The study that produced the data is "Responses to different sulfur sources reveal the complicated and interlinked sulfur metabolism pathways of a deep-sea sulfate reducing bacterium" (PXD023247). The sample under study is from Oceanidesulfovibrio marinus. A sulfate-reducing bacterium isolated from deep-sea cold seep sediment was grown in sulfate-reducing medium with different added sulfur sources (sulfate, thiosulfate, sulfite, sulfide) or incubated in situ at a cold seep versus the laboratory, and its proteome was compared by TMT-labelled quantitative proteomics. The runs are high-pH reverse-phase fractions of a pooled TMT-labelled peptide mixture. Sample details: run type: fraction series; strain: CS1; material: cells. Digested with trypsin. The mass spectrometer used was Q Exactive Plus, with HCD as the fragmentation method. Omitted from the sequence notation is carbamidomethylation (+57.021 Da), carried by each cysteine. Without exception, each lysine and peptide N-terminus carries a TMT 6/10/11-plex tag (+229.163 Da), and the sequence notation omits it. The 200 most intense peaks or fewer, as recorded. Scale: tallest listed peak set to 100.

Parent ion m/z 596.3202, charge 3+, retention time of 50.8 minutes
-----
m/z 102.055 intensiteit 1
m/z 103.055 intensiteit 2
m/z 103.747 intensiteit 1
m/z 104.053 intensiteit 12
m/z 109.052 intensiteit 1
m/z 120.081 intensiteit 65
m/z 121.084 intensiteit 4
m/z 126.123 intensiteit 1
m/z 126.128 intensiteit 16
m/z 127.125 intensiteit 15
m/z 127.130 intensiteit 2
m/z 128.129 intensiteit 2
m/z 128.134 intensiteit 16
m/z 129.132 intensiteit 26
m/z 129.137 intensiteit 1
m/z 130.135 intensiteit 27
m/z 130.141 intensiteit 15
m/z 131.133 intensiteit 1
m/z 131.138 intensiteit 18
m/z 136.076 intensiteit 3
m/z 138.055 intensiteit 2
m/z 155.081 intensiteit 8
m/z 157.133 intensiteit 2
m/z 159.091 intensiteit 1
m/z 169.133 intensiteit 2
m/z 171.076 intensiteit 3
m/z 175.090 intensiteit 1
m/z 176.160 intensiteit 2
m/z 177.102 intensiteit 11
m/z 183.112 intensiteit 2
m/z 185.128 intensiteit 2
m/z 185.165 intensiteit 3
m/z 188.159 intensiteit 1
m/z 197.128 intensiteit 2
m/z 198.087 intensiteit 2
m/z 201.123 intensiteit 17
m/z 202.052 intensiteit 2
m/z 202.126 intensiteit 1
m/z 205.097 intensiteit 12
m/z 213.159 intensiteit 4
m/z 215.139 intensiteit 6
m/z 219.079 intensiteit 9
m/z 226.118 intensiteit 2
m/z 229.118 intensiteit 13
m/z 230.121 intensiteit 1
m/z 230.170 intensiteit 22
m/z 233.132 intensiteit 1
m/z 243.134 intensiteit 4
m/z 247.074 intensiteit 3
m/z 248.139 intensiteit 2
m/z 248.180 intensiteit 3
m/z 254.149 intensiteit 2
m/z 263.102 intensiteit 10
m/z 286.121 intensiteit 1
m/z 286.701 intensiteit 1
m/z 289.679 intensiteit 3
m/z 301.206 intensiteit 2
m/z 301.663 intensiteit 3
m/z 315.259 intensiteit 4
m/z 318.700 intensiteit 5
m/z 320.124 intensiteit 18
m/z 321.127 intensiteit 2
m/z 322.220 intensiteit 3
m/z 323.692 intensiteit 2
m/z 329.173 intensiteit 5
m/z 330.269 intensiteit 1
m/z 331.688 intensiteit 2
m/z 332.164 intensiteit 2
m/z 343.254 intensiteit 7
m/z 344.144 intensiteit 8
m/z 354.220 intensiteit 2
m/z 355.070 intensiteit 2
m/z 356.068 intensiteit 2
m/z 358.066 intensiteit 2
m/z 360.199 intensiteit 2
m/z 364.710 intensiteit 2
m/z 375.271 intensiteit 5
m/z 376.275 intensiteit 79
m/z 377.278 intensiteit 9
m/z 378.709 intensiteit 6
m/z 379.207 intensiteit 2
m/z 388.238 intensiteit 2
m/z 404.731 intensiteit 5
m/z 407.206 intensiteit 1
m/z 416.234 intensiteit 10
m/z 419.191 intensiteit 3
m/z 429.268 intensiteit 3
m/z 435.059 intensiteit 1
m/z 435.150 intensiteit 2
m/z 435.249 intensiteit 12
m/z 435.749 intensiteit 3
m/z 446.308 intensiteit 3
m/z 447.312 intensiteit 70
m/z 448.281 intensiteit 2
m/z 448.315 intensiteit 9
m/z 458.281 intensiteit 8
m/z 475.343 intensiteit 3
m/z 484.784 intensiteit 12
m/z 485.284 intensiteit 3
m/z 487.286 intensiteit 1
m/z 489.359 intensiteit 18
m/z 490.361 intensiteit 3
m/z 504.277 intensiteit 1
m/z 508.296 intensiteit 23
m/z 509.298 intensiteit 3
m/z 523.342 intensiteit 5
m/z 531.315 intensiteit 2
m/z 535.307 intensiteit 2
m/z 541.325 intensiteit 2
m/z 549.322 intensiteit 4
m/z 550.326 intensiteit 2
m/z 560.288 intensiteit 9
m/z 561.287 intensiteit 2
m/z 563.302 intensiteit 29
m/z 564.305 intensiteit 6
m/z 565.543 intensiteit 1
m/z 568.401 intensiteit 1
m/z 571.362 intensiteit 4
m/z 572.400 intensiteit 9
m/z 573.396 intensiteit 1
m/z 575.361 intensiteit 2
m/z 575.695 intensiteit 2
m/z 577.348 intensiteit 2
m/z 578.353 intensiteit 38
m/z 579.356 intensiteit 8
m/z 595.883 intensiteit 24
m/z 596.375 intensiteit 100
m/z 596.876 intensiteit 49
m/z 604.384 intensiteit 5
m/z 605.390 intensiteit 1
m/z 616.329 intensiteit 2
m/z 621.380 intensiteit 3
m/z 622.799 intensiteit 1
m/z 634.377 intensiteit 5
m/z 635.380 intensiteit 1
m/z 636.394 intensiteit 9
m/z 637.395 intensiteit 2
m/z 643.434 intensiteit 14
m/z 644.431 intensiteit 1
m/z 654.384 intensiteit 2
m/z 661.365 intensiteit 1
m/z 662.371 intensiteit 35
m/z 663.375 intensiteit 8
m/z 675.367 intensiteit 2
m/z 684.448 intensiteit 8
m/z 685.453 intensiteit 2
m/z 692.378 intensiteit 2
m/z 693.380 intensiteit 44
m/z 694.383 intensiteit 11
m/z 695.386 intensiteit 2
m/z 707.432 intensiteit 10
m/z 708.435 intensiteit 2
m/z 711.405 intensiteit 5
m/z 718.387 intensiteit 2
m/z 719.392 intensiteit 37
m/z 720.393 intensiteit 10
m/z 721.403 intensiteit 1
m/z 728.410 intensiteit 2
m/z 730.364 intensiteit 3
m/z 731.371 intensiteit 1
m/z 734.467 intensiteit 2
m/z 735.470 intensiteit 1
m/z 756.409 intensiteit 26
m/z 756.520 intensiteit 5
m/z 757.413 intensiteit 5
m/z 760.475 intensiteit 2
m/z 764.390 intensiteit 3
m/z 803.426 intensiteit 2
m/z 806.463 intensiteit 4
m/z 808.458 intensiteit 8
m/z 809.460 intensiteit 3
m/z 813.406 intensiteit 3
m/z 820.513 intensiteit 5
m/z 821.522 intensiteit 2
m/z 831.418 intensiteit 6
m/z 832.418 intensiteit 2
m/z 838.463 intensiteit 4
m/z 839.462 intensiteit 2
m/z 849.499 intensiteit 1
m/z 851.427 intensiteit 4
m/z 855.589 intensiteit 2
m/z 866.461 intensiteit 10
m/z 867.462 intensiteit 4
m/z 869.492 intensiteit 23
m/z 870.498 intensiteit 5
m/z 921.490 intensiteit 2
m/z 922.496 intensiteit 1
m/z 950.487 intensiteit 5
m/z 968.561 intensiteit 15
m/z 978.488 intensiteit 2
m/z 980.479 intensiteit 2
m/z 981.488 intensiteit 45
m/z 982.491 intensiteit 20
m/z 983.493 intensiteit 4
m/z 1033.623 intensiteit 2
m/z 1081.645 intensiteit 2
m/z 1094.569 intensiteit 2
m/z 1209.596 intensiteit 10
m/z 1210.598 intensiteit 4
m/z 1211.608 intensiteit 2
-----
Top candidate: GEFVGFDIDMAK [99%]
Modified residues: only the fixed ones | Formula: C76[13C]8H129N15[15N]2O23S | Monoisotopic mass: 1785.9377 Da | Precursor mass error: +0.6 ppm | Explained intensity: 57% | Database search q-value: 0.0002 | From protein: Amino acid ABC transporter substrate-binding protein (DQK91_19230, A0A6P1ZBH2) | Residues: 58-69 | Taxon: Oceanidesulfovibrio marinus | Observed mass: 1785.939 Da
Fragment annotation:
  376.28 y1
  447.31 y2
  578.35 y3
  289.68 y3(2+)
  693.38 y4
  806.46 y5
  921.49 y6
  416.23 b2
  563.30 b3
  662.37 b4
  719.39 b5
  866.46 b6
  981.49 b7
  1094.57 b8
  1209.60 b9
  675.37 y4-H2O
  388.24 a2
  535.31 a3
  634.38 a4
  838.46 a6
  177.10 int(GF-CO)
  201.12 int(DI-CO)
  205.10 int(GF)
  219.08 int(DM-CO)
  229.12 int(DI)
  247.07 int(DM)
  263.10 int(FD)
  320.12 int(GFD)
  344.14 int(DID)
  419.19 int(VGFD)
  102.06 E immonium
  104.05 M immonium
  120.08 F immonium
  230.17 cleaved tag
  126.12 reporter
  126.13 reporter
  127.13 reporter
  127.13 reporter
  128.13 reporter
  128.13 reporter
  129.13 reporter
  129.14 reporter
  130.14 reporter
  130.14 reporter
  131.13 reporter
  131.14 reporter
  121.08 F immonium 13C
  202.13 int(DI-CO) 13C
  230.12 int(DI) 13C
  321.13 int(GFD) 13C
  377.28 y1 13C
  448.32 y2 13C
  564.31 b3 13C
  579.36 y3 13C
  635.38 a4 13C
  663.38 b4 13C
  694.38 y4 13C
  695.39 y4 13C2
  720.39 b5 13C
  721.40 b5 13C2
  839.46 a6 13C
  867.46 b6 13C
  922.50 y6 13C
  982.49 b7 13C
  983.49 b7 13C2
  1210.60 b9 13C
  1211.61 b9 13C2